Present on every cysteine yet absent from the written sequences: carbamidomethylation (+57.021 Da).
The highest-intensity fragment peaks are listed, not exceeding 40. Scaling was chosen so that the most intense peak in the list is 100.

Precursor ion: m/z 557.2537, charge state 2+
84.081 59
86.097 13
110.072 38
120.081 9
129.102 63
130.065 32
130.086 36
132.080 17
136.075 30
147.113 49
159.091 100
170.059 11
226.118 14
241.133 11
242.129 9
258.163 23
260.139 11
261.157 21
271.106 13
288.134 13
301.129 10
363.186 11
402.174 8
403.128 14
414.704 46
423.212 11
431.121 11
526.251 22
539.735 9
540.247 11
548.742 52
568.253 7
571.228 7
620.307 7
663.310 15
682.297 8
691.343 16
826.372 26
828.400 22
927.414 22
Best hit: WTYHYSEK
Probability correct: 99%
PTMs: none
Molecular formula: C53H68N12O15
Calculated mass: 1112.4927 Da
Precursor mass error: +0.1 ppm
Explained intensity: 62%
Backbone bonds with an ion: 6 of 7
Source protein: L-selectin (SELL, P14151)
Protein's organism: Homo sapiens
Observed mass: 1112.493 Da
Stretches of unproven order: S6-E7
Annotation:
  147.113 y_1
  363.186 y_3
  526.251 y_4
  663.310 y_5
  826.372 y_6
  927.414 y_7
  288.134 b_2
  129.102 y_1-H2O
  130.086 y_1-NH3
  260.139 a_2
  548.742 precursor-NH3^2
  301.129 int YH
  402.174 int TYH
  84.081 immonium K-NH3
  110.072 immonium H
  136.075 immonium Y
  159.091 immonium W

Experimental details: Organism of origin: Homo sapiens. Sample details: material: peripheral blood mononuclear cell nuclear extract; treatment: none (nuclear proteome); extract: nuclear extract, FASP digest; method: label-free, SAX fractionation; fraction: SAX pH 6. Fragment ions were generated by HCD.